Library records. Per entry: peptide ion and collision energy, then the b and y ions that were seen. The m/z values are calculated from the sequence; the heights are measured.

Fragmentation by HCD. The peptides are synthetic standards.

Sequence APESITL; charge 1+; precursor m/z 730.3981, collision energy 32
169.097,51 [b(2)]
233.150,35 [y(2)]
298.140,44 [b(3)]
385.172,100 [b(4)]
498.256,30 [b(5)]
599.304,24 [b(6)]
659.361,18 [y(6)]

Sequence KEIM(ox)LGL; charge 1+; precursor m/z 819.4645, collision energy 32
189.123,6 [y(2)]
258.145,30 [b(2)]
302.207,25 [y(3)]
371.229,100 [b(3)]
449.243,47 [y(4)]
518.264,70 [b(4)]
562.327,19 [y(5)]
631.348,96 [b(5)]
688.370,30 [b(6)]

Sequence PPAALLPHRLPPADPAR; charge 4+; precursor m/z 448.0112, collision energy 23
172.108,24 [y(3)^2+]
175.119,7 [y(1)]
229.622,7 [y(4)^2+]
246.156,6 [y(2)]
266.150,4 [b(3)]
337.187,7 [b(4)]
343.209,93 [y(3)]
356.222,18 [b(10)^3+]
362.193,14 [y(7)^2+]
388.573,39 [b(11)^3+]
409.563,49 [y(11)^3+]
420.924,4 [b(12)^3+]
444.603,35 [b(13)^3+]
447.258,3 [y(12)^3+]
450.271,58 [b(5)]
458.236,25 [y(4)]
477.288,10 [b(9)^2+]
482.945,93 [b(14)^3+]
529.273,15 [y(5)]
532.311,11 [y(15)^3+]
533.830,34 [b(10)^2+]
563.355,24 [b(6)]
564.662,61 [y(16)^3+]
565.315,48 [y(10)^2+]
582.356,4 [b(11)^2+]
613.841,100 [y(11)^2+]
626.326,14 [y(6)]
666.401,8 [b(13)^2+]
670.383,6 [y(12)^2+]
723.378,3 [y(7)]
723.914,17 [b(14)^2+]
726.925,3 [y(13)^2+]
762.444,6 [y(14)^2+]
797.962,6 [y(15)^2+]
836.462,1 [y(8)]

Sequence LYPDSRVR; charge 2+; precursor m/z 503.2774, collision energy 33
175.119,19 [y(1)]
259.164,56 [y(4)^2+]
277.155,7 [b(2)]
365.204,100 [y(6)^2+]
446.735,27 [y(7)^2+]
517.320,14 [y(4)]
632.347,4 [y(5)]
729.400,51 [y(6)]
732.367,3 [b(6)]
831.436,4 [b(7)]

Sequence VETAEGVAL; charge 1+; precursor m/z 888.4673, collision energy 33
132.102,4 [y(1)]
203.139,29 [y(2)]
229.118,100 [b(2)]
330.166,75 [b(3)]
401.203,36 [b(4)]
488.271,4 [y(5)]
530.246,15 [b(5)]
587.267,65 [b(6)]
686.336,13 [b(7)]
757.373,5 [b(8)]

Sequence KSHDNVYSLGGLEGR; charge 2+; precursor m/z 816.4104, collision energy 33
175.119,21 [y(1)]
232.140,33 [y(2)]
353.193,15 [b(3)]
361.183,6 [y(3)]
466.217,15 [b(8)^2+]
468.220,27 [b(4)]
531.289,9 [y(5)]
582.263,6 [b(5)]
588.310,36 [y(6)]
636.323,6 [b(12)^2+]
681.331,18 [b(6)]
701.394,21 [y(7)]
708.847,70 [y(13)^2+]
752.363,21 [y(14)^2+]
788.426,55 [y(8)]
844.395,6 [b(7)]
951.489,100 [y(9)]
1050.558,24 [y(10)]
1164.601,45 [y(11)]
1279.628,42 [y(12)]

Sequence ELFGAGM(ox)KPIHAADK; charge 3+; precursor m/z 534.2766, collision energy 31
147.113,11 [y(1)]
243.134,27 [b(2)]
262.140,12 [y(2)]
271.140,4 [y(5)^2+]
333.177,11 [y(3)]
376.208,4 [y(7)^2+]
390.202,1 [b(3)]
404.214,18 [y(4)]
440.256,4 [y(8)^2+]
513.774,7 [y(9)^2+]
541.273,15 [y(5)]
542.284,41 [y(10)^2+]
577.803,31 [y(11)^2+]
599.308,2 [b(11)^2+]
606.314,100 [y(12)^2+]
654.357,3 [y(6)]
679.848,72 [y(13)^2+]
727.858,3 [b(14)^2+]
736.390,3 [y(14)^2+]
751.410,45 [y(7)]
879.505,9 [y(8)]
1026.540,2 [y(9)]
1083.562,2 [y(10)]

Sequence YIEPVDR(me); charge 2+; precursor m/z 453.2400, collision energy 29
189.135,33 [y(1)]
250.645,11 [y(4)^2+]
277.155,29 [b(2)]
304.162,12 [y(2)]
403.230,6 [y(3)]
406.197,4 [b(3)]
500.283,99 [y(4)]
629.325,100 [y(5)]
742.409,13 [y(6)]